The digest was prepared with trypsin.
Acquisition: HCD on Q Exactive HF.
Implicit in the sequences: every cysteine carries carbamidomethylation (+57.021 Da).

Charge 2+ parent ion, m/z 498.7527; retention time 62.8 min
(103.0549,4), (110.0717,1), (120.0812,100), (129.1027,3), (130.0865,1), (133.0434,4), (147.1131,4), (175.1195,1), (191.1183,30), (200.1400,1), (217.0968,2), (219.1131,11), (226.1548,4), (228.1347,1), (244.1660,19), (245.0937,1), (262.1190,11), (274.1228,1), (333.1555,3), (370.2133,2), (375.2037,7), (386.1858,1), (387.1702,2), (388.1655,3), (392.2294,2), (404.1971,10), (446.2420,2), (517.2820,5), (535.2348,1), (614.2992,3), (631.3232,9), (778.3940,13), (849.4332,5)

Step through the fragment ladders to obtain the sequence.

For precursor m/z 498.7527 and charge 2+: neutral mass 995.491 Da.

y series, reading in from the C-terminus, initial value water plus a proton (19.018):
y1 147.1131: +128.0953 = K
y2 244.1660: +97.0529 = P
y3 404.1971: +160.0311 = C(+57.02)
y4 517.2820: +113.0849 = L/I
y5 631.3232: +114.0412 = N
y6 778.3940: +147.0708 = F
y7 849.4332: +71.0392 = A
Remainder from the last y ion to MH+: 147.06 = F

The matching peptide is FAFNLCPK; 995.490 Da is its calculated mass. Caveat: nothing in these steps tells L from I.

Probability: 99%
Annotation: 120.0812 -> Imm-F; 191.1183 -> a2; 244.1660 -> y2; 778.3940 -> y6; 262.1190 -> FN internal; 219.1131 -> b2; 404.1971 -> y3; 631.3232 -> y5; 375.2037 -> FNL internal; 849.4332 -> y7; 517.2820 -> y4; 226.1548 -> y2-H2O; 133.0434 -> Imm-C(cam); 147.1131 -> y1; 333.1555 -> AFN internal; 388.1655 -> NLC internal; 129.1027 -> y1-H2O; 614.2992 -> y5-NH3; 387.1702 -> y3-NH3; 446.2420 -> AFNL internal; 228.1347 -> NL internal; 535.2348 -> FNLC internal; 386.1858 -> y3-H2O; 274.1228 -> LC internal; 200.1400 -> NL-CO internal; 130.0865 -> y1-NH3